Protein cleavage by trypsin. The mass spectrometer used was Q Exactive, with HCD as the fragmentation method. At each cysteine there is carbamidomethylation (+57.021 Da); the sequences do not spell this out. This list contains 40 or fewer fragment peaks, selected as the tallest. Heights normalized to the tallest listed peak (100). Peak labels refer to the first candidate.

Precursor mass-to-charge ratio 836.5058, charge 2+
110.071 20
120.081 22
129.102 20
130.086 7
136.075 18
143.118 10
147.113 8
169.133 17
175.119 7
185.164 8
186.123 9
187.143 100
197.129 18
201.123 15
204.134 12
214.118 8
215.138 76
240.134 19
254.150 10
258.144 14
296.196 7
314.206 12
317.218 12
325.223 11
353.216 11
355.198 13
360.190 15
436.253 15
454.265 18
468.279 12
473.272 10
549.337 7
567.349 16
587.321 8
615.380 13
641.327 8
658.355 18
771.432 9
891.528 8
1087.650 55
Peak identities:
147.113: y1 +K
204.134: y2 +G
317.218: y3 +L
615.380: y6 +NAL
891.528: y8 +YL
1087.650: y10 +PV
215.138: b2 +TL
314.206: b3 +V
129.102: y1-H2O
130.086: y1-NH3
186.123: y2-H2O
197.129: b2-H2O
296.196: b3-H2O
353.216: b4-H2O
454.265: b5-H2O
567.349: b6-H2O
187.143: a2
240.134: internal-VGT-H2O
258.144: internal-VGT
360.190: internal-PVY
473.272: internal-LPVY
587.321: internal-PVYLN
658.355: internal-PVYLNA
136.075: imm Y
Proposed sequence: TLVGTLPVYLNALLGK (99%)
Elemental formula: C79H134N18O21
Bonds covered: 8 of 15
Observed mass: 1670.997 Da
Order not fixed by the main ion series: T1-L2, G4-L6, P7-V8, Y9-L10, N11-L13